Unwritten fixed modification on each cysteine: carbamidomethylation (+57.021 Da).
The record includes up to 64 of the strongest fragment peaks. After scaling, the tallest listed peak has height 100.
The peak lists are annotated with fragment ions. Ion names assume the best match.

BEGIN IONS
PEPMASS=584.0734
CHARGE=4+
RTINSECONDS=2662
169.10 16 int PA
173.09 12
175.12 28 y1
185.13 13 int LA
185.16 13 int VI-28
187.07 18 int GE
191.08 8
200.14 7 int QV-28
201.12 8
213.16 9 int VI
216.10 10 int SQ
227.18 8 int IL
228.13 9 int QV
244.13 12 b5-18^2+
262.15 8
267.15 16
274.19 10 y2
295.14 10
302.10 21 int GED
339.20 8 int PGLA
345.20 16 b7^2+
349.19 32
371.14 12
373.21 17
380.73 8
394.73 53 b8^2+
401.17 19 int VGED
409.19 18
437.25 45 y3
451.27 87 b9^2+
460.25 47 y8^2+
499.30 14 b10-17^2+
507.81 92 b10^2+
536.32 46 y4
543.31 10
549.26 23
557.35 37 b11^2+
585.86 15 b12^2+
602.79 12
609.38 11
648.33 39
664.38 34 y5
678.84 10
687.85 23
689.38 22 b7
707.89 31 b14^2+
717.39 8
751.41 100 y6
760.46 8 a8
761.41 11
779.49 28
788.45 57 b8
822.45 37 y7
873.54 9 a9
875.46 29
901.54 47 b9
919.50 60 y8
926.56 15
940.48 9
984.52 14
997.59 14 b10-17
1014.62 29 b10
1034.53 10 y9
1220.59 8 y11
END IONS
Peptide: GHRPGLAVILVGEDPASQVYVR [near certain]
Modified residues: none | Chemical formula: C104H169N31O30 | Error: -0.3 ppm | Matched intensity: 74% | Backbone bonds with an ion: 15 of 21 | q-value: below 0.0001 | Organism: Cupriavidus necator | Neutral mass: 2332.264 Da | Residues the ladder does not order: G1-A7

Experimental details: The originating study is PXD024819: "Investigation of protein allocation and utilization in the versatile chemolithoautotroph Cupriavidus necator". Organism: Cupriavidus necator H16. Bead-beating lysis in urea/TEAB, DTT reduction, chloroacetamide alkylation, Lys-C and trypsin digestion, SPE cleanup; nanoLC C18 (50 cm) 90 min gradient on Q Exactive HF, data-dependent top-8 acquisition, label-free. The peptides result from digestion with trypsin. The spectra come from Q Exactive HF, and fragmentation was by HCD.